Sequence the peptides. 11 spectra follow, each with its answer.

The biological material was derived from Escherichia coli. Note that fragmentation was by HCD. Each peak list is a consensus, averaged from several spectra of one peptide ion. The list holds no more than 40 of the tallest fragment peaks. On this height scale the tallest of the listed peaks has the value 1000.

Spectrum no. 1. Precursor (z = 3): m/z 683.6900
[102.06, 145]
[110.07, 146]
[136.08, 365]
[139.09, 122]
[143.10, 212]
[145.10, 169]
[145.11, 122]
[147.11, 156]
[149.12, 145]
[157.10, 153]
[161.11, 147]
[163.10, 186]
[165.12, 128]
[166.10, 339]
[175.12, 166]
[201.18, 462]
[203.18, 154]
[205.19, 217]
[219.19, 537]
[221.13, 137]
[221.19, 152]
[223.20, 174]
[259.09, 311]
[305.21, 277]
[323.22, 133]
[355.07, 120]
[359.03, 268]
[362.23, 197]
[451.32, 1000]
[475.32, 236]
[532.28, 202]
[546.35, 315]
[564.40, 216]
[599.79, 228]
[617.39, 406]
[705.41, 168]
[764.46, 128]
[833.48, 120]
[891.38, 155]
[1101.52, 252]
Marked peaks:
175.12	y(1) +R
532.28	y(5)
891.38	y(8) +DED
1101.52	y(10) +PL
599.79	y(11)^2+ +P
362.23	b(1) +[+304.2054]-G
475.32	b(2) +I
546.35	b(3) +A
617.39	b(4) +A
764.46	b(5) +F
833.48	b(6)-H2O
102.06	Imm-E
305.21	tag ion
Candidate sequences: {"[+304.2054]-GIAAFSPPLDEDGNSVR": 0.99}

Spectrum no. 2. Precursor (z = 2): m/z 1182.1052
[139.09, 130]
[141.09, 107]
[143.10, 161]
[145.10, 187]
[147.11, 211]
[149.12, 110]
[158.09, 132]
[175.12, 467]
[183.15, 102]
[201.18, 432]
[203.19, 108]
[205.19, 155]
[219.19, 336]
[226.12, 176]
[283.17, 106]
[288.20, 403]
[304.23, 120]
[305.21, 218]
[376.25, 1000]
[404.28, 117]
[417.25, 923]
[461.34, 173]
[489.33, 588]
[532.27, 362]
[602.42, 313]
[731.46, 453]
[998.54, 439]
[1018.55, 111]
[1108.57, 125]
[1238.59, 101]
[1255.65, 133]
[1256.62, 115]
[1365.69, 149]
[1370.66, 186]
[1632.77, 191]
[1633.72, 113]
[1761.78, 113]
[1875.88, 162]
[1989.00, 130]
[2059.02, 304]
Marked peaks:
175.12	y(1) +R
288.20	y(2) +I
417.25	y(3) +E
532.27	y(4) +N[+0.9840]
998.54	y(8)
1255.65	y(10) +QE
1370.66	y(11) +D
1632.77	y(13) +FD
1761.78	y(14) +E
376.25	b(1) +[+304.2054]-A
489.33	b(2) +L
602.42	b(3) +L
731.46	b(4) +E
1108.57	b(7) +FDD
1365.69	b(9) +QE
158.09	y(1)-NH3
1238.59	y(10)-NH3
2059.02	b(15)-NH3
461.34	a(2)
226.12	int PQ
305.21	tag ion
Candidate sequences: {"[+304.2054]-ALLEFDDQEPQLQN[+0.9840]EIR": 0.99}

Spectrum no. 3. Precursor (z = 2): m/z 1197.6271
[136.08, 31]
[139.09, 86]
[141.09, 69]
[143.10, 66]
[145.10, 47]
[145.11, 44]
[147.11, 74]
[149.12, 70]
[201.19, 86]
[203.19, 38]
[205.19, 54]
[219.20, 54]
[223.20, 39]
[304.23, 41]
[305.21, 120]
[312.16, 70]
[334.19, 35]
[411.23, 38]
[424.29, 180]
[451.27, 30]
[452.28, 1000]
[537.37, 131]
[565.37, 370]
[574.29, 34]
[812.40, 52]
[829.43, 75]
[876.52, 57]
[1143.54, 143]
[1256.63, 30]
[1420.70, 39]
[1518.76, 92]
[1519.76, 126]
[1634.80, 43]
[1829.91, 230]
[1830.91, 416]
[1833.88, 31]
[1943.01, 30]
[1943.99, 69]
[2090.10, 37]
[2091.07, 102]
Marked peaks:
829.43	y(7)
1143.54	y(10) +PGC[+57.0215]
1256.63	y(11) +I
1518.76	y(13) +VY
1829.91	y(16) +PVD
1943.01	y(17) +I
452.28	b(1) +[+304.2054]-F
565.37	b(2) +I
876.52	b(5) +PVD
812.40	y(7)-NH3
424.29	a(1)
537.37	a(2)
312.16	int PVD
411.23	int PVDV
574.29	int PVDVY
136.08	Imm-Y
305.21	tag ion
1519.76	y(13) iso1
1830.91	y(16) iso1
1943.99	y(17) iso1
Candidate sequences: {"[+304.2054]-FIPVDVYIPGC[+57.0215]PPRPEAY": 0.90}

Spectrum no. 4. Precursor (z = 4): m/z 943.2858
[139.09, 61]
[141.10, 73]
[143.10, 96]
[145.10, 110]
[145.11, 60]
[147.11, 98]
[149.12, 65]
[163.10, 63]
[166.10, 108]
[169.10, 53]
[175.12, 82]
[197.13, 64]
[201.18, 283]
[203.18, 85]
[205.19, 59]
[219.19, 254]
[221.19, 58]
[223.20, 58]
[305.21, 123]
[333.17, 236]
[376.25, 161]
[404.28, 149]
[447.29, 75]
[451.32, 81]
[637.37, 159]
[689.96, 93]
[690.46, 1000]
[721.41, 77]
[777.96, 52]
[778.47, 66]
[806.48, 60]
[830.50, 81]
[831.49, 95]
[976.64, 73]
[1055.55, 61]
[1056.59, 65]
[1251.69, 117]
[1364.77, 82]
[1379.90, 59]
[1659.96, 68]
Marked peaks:
175.12	y(1) +R
1251.69	y(8)
1364.77	y(9) +I
1659.96	y(12) +PVV
376.25	b(1) +[+304.2054]-A
447.29	b(2) +A
637.37	b(7)^2+
721.41	b(9)^2+ +PA
777.96	b(10)^2+ +I
806.48	b(11)^2+ +G
305.21	tag ion
778.47	b(10)^2+ iso1
Candidate sequences: {"[+304.2054]-AAYSSGK[+304.2054]PAIGVGAGNTPVVIDETADIK[+304.2054]R": 0.90}

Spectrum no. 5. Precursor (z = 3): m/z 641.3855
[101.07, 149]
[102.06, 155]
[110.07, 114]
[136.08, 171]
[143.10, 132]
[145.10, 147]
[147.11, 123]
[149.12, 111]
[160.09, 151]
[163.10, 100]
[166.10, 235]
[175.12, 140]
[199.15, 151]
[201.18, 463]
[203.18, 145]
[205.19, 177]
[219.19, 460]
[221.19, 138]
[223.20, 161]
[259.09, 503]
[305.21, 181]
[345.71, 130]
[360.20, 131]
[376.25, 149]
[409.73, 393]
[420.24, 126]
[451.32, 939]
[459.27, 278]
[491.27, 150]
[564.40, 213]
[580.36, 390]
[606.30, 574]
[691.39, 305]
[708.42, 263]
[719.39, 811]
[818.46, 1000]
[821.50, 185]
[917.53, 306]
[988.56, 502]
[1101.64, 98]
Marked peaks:
451.32	y(1) +K[+304.2054]
580.36	y(2) +E
708.42	y(3) +Q
821.50	y(4) +L
376.25	b(1) +[+304.2054]-A
491.27	b(2) +N[+0.9840]
606.30	b(3) +D
719.39	b(4) +I
818.46	b(5) +V
917.53	b(6) +V
988.56	b(7) +A
1101.64	b(8) +L
691.39	y(3)-NH3
345.71	y(3)-H2O^2+
199.15	int VV
101.07	Imm-Q
102.06	Imm-E
305.21	tag ion
Candidate sequences: {"[+304.2054]-AN[+0.9840]DIVVALLQEK[+304.2054]": 0.99}

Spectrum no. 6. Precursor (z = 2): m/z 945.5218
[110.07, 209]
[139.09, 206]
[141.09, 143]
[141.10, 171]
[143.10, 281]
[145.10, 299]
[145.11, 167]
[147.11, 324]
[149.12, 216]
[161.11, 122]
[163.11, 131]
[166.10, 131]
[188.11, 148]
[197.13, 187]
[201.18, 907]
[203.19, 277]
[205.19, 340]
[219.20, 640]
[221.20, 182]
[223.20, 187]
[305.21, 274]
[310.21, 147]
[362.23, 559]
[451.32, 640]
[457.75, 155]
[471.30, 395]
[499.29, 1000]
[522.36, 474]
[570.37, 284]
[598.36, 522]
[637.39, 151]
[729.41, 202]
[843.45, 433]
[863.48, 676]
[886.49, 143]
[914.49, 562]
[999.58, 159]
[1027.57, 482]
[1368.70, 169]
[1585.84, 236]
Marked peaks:
451.32	y(1) +K[+304.2054]
522.36	y(2) +A
637.39	y(3) +D
863.48	y(5) +PE
362.23	b(1) +[+304.2054]-G
499.29	b(2) +H
598.36	b(3) +V
729.41	b(4) +M
843.45	b(5) +N
914.49	b(6) +A
457.75	b(6)^2+
1027.57	b(7) +L
1368.70	b(10) +PED
471.30	a(2)
570.37	a(3)
886.49	a(6)
999.58	a(7)
110.07	Imm-H
305.21	tag ion
Candidate sequences: {"[+304.2054]-GHVMNALPEDAK[+304.2054]": 0.99}

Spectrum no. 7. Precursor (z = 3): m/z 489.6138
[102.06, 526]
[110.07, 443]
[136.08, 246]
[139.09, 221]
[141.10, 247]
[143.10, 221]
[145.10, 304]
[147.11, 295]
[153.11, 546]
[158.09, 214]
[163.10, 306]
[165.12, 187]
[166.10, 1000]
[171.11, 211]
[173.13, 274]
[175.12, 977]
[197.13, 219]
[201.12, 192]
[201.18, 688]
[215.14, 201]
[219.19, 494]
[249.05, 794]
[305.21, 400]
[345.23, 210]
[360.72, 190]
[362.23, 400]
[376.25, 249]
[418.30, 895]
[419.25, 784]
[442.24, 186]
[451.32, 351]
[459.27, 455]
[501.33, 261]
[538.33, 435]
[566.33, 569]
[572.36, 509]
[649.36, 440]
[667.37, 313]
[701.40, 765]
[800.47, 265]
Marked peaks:
175.12	y(1) +R
345.23	y(3) +GI
459.27	y(4) +N
572.36	y(5) +L
701.40	y(6) +E
800.47	y(7) +V
362.23	b(1) +[+304.2054]-G
419.25	b(2) +G
566.33	b(3) +F
667.37	b(4) +T
158.09	y(1)-NH3
442.24	y(4)-NH3
649.36	b(4)-H2O
538.33	a(3)
102.06	Imm-E
305.21	tag ion
Candidate sequences: {"[+304.2054]-GGFTVELNGIR": 0.99}

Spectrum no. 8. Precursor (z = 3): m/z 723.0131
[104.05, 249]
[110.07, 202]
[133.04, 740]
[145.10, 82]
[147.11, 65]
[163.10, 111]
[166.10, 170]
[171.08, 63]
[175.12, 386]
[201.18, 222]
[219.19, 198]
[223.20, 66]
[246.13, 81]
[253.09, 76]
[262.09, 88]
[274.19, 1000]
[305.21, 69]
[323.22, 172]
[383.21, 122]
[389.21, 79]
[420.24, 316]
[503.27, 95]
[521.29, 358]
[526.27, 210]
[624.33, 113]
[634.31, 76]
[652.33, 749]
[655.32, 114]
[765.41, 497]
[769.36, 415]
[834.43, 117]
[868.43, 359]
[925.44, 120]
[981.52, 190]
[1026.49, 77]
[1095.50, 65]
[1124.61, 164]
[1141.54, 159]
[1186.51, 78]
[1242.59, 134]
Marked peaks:
175.12	y(1) +R
274.19	y(2) +V
389.21	y(3) +D
526.27	y(4) +H
655.32	y(5) +E
769.36	y(6) +N
868.43	y(7) +V
981.52	y(8) +L
1141.54	y(9) +C[+57.0215]
1242.59	y(10) +T
420.24	b(1) +[+304.2054]-D
521.29	b(2) +T
652.33	b(3) +M
765.41	b(4) +L
925.44	b(5) +C[+57.0215]
1026.49	b(6) +T
1186.51	b(7) +C[+57.0215]
503.27	b(2)-H2O
634.31	b(3)-H2O
624.33	a(3)
253.09	int HD
262.09	int C[+57.0215]T
104.05	Imm-M
110.07	Imm-H
133.04	Imm-C(cam)
305.21	tag ion
Candidate sequences: {"[+304.2054]-DTMLC[+57.0215]TC[+57.0215]LVNEHDVR": 0.99}

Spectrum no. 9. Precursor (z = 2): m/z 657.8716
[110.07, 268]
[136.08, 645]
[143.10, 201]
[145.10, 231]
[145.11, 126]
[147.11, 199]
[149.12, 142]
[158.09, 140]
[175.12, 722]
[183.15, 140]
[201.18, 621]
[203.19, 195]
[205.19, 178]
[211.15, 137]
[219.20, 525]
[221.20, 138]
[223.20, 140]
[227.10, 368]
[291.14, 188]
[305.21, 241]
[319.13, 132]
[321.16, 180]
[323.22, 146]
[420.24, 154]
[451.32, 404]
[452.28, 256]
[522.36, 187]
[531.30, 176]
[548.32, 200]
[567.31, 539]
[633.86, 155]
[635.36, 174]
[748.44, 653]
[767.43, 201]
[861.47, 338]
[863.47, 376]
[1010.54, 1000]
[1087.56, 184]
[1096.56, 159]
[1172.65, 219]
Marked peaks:
175.12	y(1) +R
548.32	y(4) +PLY
635.36	y(5) +S
748.44	y(6) +L
863.47	y(7) +D
452.28	b(1) +[+304.2054]-F
567.31	b(2) +D
767.43	b(4) +LS
158.09	y(1)-NH3
321.16	y(2)-NH3
531.30	y(4)-NH3
136.08	Imm-Y
305.21	tag ion
Candidate sequences: {"[+304.2054]-FDLSPLYR": 0.99}

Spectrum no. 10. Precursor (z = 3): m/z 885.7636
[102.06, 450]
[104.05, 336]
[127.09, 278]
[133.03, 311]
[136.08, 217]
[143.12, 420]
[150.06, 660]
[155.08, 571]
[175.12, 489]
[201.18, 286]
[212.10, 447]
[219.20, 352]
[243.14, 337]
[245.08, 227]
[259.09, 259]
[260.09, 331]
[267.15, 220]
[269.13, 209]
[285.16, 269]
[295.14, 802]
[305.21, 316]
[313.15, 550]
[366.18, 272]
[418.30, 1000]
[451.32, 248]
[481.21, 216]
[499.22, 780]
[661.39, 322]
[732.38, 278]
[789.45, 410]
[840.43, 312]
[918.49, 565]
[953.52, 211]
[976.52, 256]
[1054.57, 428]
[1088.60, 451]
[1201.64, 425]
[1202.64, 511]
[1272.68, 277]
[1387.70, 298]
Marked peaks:
150.06	y(1) +M
418.30	b(1) +[+304.2054]-I
661.39	b(3) +EN
789.45	b(4) +Q
918.49	b(5) +E
1088.60	b(7) +GL
1202.64	b(8) +N
260.09	int SDG
285.16	int GLN
102.06	Imm-E
104.05	Imm-M
305.21	tag ion
Candidate sequences: {"[+304.2054]-IENQEGLNNFDEILEASDGIM": 0.90}

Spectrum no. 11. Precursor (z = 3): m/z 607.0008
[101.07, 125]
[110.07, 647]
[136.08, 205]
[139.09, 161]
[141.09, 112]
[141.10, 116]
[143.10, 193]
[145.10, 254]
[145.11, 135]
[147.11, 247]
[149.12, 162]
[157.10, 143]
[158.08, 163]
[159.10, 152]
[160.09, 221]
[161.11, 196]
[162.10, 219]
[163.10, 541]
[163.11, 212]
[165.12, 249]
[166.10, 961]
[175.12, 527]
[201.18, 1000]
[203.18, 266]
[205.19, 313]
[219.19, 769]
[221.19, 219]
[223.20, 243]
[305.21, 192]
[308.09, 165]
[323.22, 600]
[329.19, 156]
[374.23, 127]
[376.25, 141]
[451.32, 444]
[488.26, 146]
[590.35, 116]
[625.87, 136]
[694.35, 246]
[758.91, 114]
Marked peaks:
451.32	y(1) +K[+304.2054]
376.25	b(1) +[+304.2054]-A
694.35	b(4) +GM[+15.9949]N
136.08	Imm-Y
305.21	tag ion
Candidate sequences: {"[+304.2054]-AGM[+15.9949]NPVDYTVK[+304.2054]": 0.90}